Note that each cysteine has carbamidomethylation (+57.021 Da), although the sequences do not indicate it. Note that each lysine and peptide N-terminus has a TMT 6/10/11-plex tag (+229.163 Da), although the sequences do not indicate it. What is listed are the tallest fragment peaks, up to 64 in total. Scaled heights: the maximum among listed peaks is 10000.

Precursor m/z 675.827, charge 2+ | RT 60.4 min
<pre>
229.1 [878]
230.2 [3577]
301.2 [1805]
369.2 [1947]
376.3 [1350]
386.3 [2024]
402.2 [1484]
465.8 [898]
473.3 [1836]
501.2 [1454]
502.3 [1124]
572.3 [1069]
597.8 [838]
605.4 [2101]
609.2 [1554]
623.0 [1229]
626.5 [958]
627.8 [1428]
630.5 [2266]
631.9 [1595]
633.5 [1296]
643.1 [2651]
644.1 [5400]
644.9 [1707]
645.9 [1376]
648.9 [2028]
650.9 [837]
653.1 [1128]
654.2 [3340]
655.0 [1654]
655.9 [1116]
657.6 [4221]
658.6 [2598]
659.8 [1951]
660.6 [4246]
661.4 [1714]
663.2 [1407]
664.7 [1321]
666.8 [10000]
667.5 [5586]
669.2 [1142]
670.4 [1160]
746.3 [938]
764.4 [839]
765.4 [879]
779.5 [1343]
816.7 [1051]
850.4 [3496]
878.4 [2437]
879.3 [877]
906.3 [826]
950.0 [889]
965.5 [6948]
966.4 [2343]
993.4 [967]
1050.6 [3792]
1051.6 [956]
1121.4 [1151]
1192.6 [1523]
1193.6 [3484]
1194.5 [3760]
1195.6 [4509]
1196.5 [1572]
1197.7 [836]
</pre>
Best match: AGSCCLSPGGR (99%)
Modified residues: only the fixed ones | Chemical formula: C50[13C]4H92N17[15N]O18S2 | Explained intensity: 30% | Bond coverage: 7 of 10 | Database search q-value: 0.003 | Stretches of unproven order: P8-R11
Ion assignments: 301.2 -> b1, 369.2 -> y4-17, 386.3 -> y4, 473.3 -> y5, 605.4 -> b4, 666.8 -> prec-18^2, 746.3 -> y7, 765.4 -> b5, 878.4 -> b6, 879.3 -> b6+i, 906.3 -> y8, 965.5 -> b7, 966.4 -> b7+i, 993.4 -> y9, 1050.6 -> y10, 1051.6 -> y10+i

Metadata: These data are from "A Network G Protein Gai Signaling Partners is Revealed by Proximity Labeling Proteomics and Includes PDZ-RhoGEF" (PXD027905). The sample material stems from Homo sapiens. Proteins were cut into peptides with trypsin. Peptides were fragmented with CID and the spectra were recorded on Orbitrap Fusion. The fragment scans are low resolution (about ±0.5 m/z).